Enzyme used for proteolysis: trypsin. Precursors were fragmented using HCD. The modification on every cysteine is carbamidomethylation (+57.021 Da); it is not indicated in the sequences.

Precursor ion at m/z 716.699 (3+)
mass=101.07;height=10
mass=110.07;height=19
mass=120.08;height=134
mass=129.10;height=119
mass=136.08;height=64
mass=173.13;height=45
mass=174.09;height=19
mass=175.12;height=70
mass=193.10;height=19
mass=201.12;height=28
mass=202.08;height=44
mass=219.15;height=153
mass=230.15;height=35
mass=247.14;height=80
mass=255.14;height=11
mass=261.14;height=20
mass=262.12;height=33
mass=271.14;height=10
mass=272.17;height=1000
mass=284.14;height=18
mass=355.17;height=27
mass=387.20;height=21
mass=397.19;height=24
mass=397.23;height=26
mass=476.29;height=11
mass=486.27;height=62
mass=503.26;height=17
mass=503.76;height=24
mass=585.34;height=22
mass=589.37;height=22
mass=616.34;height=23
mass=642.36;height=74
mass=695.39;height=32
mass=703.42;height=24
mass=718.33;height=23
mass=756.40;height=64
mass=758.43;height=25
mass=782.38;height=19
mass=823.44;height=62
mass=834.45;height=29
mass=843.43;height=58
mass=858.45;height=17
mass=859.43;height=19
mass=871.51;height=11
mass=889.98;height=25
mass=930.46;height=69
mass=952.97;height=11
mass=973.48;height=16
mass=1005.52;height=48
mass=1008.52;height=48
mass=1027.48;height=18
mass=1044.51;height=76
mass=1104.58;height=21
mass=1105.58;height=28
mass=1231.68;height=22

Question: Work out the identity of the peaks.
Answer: 175.12: y_1 +R, 272.17: y_2 +P, 387.20: y_3 +D, 486.27: y_4 +V, 585.34: y_5 +V, 642.36: y_6 +G, 756.40: y_7 +N, 843.43: y_8 +S, 930.46: y_9 +S, 1044.51: y_10 +N, 247.14: b_2 +FV, 476.29: b_4 +TK, 589.37: b_5 +I, 703.42: b_6 +N, 834.45: b_7 +M, 1005.52: b_9 +NG, 503.26: b_9^2, 1104.58: b_10 +V, 782.38: b_15^2, 255.14: y_2-17, 1027.48: y_10-17, 219.15: a_2, 173.13: int VT-28, 174.09: int NS-28, 201.12: int VT, 202.08: int NS, 230.15: int TK, 271.14: int NGV, 120.08: F immonium

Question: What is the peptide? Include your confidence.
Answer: FVTKINMNGVNSSNGVVDPR - 99%

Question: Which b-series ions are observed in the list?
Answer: b2, b4, b5, b6, b7, b9, b10 and b15.

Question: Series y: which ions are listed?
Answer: y1, y2, y3, y4, y5, y6, y7, y8, y9 and y10.